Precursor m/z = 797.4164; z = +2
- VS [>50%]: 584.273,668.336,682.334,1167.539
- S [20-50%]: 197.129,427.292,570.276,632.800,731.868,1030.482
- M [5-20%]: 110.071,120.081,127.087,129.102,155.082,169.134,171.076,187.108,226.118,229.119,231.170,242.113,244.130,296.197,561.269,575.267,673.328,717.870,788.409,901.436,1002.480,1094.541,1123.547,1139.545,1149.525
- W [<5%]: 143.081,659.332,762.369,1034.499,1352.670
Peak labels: 110.071 Imm-H, 169.134 internal PV-CO, 187.108 internal VS, 197.129 internal PV, 231.170 y2, 296.197 internal PVV, 427.292 y4, 575.267 b10-H2O²⁺, 584.273 b10²⁺, 632.800 b11²⁺, 668.336 b6-H2O, 673.328 b12-H2O²⁺, 682.334 b12²⁺, 731.868 b13²⁺, 788.409 precursor-H2O²⁺, 901.436 b8, 1002.480 a9, 1030.482 b9, 1139.545 a10, 1149.525 b10-H2O, 1167.539 b10
ID: EEATRVSQEHPVVL (strong, 90%)
PTMs: none
Theoretical neutral mass: 1592.8158 Da
Backbone bonds with an ion: 6 of 13
Protein match: Carbamoyl-phosphate synthase [ammonia], mitochondrial (CPS1, P31327)
Protein's organism: Homo sapiens
Neutral mass: 1592.818 Da
Order taken from the database: E1-Q8

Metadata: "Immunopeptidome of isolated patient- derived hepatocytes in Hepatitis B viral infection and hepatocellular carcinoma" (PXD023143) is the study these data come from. Biological source: Homo sapiens. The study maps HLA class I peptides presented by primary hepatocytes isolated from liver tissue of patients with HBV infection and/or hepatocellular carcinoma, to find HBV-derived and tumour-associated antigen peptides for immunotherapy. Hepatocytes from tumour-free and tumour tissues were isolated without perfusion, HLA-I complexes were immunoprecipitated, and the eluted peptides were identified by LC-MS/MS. Recorded for this sample: extract: HLA-I bound peptides (immunoprecipitation). Peptides analyzed as is, no protease digest. Acquisition details: instrument Orbitrap Fusion Lumos, fragmentation HCD.